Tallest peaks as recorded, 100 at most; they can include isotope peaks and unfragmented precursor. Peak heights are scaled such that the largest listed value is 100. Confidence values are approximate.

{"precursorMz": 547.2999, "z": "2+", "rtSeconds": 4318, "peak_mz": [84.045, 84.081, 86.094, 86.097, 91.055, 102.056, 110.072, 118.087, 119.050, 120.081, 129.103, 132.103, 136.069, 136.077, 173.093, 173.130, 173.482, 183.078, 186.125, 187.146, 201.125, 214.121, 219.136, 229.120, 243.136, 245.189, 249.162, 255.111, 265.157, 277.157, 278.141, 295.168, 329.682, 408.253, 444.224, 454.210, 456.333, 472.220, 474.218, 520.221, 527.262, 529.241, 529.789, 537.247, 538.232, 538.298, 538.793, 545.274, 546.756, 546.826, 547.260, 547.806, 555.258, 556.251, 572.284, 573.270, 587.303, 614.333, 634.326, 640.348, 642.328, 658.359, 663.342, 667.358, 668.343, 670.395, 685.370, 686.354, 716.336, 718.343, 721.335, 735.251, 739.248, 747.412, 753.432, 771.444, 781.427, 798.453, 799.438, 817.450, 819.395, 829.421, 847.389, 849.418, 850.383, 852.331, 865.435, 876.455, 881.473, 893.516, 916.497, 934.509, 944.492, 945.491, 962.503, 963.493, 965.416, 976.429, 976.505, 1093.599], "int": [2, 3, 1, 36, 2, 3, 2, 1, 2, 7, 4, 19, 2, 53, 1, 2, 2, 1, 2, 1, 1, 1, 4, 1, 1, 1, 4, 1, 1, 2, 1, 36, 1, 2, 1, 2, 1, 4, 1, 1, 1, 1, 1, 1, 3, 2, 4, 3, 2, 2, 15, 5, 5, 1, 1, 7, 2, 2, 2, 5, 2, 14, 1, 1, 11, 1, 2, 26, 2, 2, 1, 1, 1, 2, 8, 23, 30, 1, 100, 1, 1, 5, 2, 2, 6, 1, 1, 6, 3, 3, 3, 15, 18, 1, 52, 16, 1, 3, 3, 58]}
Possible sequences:
* EADRTLIYI (confident, 99%)
Modified residues: none; Calculated monoisotopic mass: 1092.5815 Da; From protein: Actin-related protein 2/3 complex subunit 3 (ARPC3, O15145); Position in protein: 63-71; Organism: Homo sapiens; Neutral mass: 1092.585 Da; Order not fixed by the main ion series: E1-A2, D3-R4
Annotation:
799.438	b7
1093.599	p
136.077	Y immonium
962.503	b8
295.168	y2
86.097	L/I immonium
781.427	b7-H2O
686.354	b6
771.444	a7
132.103	y1
944.492	b8-H2O
934.509	a8
658.359	a6
668.343	b6-H2O
573.270	b5
555.258	b5-H2O
472.220	b4
538.793	p-NH3++
545.274	a5
102.056	a1
893.516	y7
538.298	p-H2O++
408.253	y3
277.157	y2-H2O
84.045	E-H2O immonium
454.210	b4-H2O
444.224	a4
945.491	b8-H2O isotope
173.093	a2
183.078	b2-H2O

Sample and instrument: Taxonomy: Homo sapiens. Experimental condition: run type: fraction series; strain: SK-N-MC expressing HLA-A*02:01; material: cells; health: Ewing sarcoma; treatment: untreated; extract: HLA class I peptides (bb7.2 immunoprecipitation); fraction: 6. Enzyme field: none; sample not digested. Tandem mass spectra were obtained on Orbitrap Fusion.